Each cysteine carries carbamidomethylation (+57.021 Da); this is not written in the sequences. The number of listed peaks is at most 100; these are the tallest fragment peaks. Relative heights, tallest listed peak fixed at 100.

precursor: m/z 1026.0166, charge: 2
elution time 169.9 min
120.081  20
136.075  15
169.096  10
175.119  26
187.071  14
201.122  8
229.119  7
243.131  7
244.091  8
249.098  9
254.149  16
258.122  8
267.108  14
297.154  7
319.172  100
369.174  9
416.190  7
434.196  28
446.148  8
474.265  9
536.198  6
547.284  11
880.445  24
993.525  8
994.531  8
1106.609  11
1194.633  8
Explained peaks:
mz,ion
175.119,y1 +R
319.172,y3 +SG
434.196,y4 +N(deam)
547.284,y5 +L
880.445,y8 +GYI
993.525,y9 +L
1106.609,y10 +L
187.071,b2 +EG
416.190,y4-H2O
369.174,b4-H2O
201.122,int IS
229.119,int DL
244.091,int DQ
446.148,int SDQD
136.075,imm. Y
994.531,y9 iso1
Peptide matches:
* EGISDQDLSLLGYILN(deam)SGR, probability 90%
Modifications: deamidation on N16 | Calculated monoisotopic mass: 2050.0219 Da | Error: -1.6 ppm | Bonds covered: 8 of 18 | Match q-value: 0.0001 | Taxon: Proteus mirabilis | Precursor neutral mass: 2050.019 Da | Residues the ladder does not order: E1-G2, I3-S9, G12-I14, S17-G18

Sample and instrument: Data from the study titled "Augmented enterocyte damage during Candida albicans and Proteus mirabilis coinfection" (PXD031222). Species listed for the study: Candida albicans and Proteus mirabilis HI4320. Sample details: strain: HI4320; medium: KBM cell culture medium; treatment: none (unconditioned medium); time: 5 h. Peptides were generated by digestion with trypsin. Acquisition instrument: Q Exactive HF.